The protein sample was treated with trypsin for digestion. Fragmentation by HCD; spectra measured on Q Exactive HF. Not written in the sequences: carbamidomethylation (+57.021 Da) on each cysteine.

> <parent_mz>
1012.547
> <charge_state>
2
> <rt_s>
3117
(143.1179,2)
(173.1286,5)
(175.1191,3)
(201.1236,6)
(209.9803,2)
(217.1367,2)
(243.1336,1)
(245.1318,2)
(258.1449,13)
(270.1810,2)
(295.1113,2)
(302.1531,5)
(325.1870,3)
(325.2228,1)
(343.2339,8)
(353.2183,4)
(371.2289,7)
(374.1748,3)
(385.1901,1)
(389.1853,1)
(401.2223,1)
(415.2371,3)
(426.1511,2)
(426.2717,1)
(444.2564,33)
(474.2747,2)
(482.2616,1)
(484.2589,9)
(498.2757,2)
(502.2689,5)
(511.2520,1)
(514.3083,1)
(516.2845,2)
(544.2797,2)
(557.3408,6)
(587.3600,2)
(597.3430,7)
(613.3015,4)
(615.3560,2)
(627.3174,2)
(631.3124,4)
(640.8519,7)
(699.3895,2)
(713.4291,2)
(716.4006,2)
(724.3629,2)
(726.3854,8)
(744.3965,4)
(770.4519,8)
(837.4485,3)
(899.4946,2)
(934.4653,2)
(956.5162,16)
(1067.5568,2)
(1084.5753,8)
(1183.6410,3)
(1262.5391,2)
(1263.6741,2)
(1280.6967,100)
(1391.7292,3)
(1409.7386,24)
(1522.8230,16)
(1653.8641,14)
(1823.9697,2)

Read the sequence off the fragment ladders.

The precursor at m/z 1012.547 with charge 2+ has a neutral mass of 2023.079 Da.

y series, read from the C-terminus, starting from water plus a proton (19.018):
y1 175.1191: +156.1013 = R
y 444.2564: +269.1373 = unidentified residues
y 557.3408: +113.0844 = L/I
y 713.4291: +156.0883 = a gap consistent with R, or G + V
y 770.4519: +57.0228 = G
y 899.4946: +129.0427 = E
y 956.5162: +57.0216 = G
y 1084.5753: +128.0591 = Q
y 1183.6410: +99.0657 = V
y 1280.6967: +97.0557 = P
y 1409.7386: +129.0419 = E
y 1522.8230: +113.0844 = L/I
y 1653.8641: +131.0411 = M
y 1823.9697: +170.1056 = a gap consistent with A + V, or G + L/I
Gap from the last y ion to MH+: 200.12 = a gap consistent with L/I + S, or T + V

b series from the N-terminal end, starting value H+ (1.007):
b2 201.1236: +200.1163 = a gap consistent with L/I + S, or T + V
b3 258.1449: +57.0213 = G
b4 371.2289: +113.0840 = L/I
b5 502.2689: +131.0400 = M
b6 615.3560: +113.0871 = L/I
b7 744.3965: +129.0405 = E

Partial sequence: (200.1163 Da)GLMLEPVQGEG(156.0883 Da)L(269.1373 Da)R. Mass does not tell L from I, so L stands for either.

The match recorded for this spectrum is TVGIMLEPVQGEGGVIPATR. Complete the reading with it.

The gap of 200.1163 is TV, calculated 200.116.
The gap of 156.0883 is GV, calculated 156.090.
The gap of 269.1373 is PAT, calculated 269.138.
The whole peptide comes to 2023.077 Da, against 2023.079 measured.

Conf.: 0.99
Annotated peaks: y1 175.1191, y4 444.2564, y5 557.3408, y7 713.4291, y8 770.4519, y9 899.4946, y10 956.5162, y11 1084.5753, y12 1183.6410, y13 1280.6967, y13^2+ 640.8519, y14 1409.7386, y15 1522.8230, y16 1653.8641, y18 1823.9697, b2 201.1236, b3 258.1449, b4 371.2289, b5 502.2689, b6 615.3560, b7 744.3965, y11-NH3 1067.5568, y13-NH3 1263.6741, y14-H2O 1391.7292, b4-H2O 353.2183, b5-H2O 484.2589, b6-H2O 597.3430, b7-H2O 726.3854, a2 173.1286, a4 343.2339, a5 474.2747, a6 587.3600, a7 716.4006, internal-IM-CO 217.1367, internal-LE 243.1336, internal-IM 245.1318, internal-VGI 270.1810, internal-GIM 302.1531, internal-PVQ 325.1870, internal-MLE 374.1748, internal-VGIM 401.2223, internal-GIML 415.2371, internal-PVQGE 511.2520